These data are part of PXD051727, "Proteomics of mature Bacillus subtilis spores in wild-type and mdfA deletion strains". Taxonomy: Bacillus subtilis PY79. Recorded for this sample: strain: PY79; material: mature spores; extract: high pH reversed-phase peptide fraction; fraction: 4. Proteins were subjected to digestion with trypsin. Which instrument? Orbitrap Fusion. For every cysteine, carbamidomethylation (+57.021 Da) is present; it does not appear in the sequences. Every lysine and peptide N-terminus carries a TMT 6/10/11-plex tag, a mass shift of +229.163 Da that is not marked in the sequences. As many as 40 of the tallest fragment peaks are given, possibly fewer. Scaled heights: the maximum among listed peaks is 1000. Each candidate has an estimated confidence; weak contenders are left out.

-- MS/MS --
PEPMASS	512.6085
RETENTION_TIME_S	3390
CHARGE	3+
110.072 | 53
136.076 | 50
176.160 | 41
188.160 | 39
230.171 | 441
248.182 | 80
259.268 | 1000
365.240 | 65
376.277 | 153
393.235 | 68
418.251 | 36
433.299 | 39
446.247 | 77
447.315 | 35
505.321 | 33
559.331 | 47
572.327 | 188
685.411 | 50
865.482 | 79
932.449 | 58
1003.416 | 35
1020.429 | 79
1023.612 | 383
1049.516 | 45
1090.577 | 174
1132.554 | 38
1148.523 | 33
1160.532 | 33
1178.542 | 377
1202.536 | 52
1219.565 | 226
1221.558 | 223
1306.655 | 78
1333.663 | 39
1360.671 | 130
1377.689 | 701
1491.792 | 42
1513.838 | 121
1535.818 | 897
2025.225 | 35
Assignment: unidentified
Neutral mass: 1534.804 Da